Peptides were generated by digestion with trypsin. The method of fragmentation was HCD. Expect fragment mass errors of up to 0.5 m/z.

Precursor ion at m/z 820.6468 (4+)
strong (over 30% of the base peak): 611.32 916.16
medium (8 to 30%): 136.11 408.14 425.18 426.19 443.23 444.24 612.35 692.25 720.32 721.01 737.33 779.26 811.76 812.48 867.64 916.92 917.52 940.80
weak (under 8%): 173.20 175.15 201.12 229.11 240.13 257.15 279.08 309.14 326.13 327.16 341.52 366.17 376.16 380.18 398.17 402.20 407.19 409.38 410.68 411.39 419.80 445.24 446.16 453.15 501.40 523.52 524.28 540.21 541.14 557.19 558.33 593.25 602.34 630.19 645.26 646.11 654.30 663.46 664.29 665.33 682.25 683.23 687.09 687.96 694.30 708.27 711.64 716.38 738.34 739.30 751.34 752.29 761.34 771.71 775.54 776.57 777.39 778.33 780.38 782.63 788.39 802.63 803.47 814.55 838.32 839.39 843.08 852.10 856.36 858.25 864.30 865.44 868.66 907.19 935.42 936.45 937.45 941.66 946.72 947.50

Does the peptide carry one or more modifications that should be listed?
None to report.

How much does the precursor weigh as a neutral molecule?
Result 3278.558 Da; calc: (m/z − 1.00728) × 4.

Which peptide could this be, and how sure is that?
QQSVPAASSYDSPMPPSMEDRAPLPPVPAEK, high

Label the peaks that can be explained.
444.24 = y4, 737.33 = y7, 867.64 = y16++, 916.16 = y17++, 257.15 = b2, 443.23 = b4, 540.21 = b5, 611.32 = b6, 682.25 = b7, 856.36 = b9, 720.32 = y7-NH3, 425.18 = b4-H2O, 136.11 = imm(Y), 445.24 = y4 isotope, 612.35 = b6 isotope, 683.23 = b7 isotope, 738.34 = y7 isotope

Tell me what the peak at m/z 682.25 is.
The identity of the m/z 682.25 peak is b7: the first 7 residues (QQSVPAA), charge 1+.

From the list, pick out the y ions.
y4, y7, y16 and y17.

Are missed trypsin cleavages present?
1, after R21.

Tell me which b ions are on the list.
b2, b4, b5, b6, b7 and b9.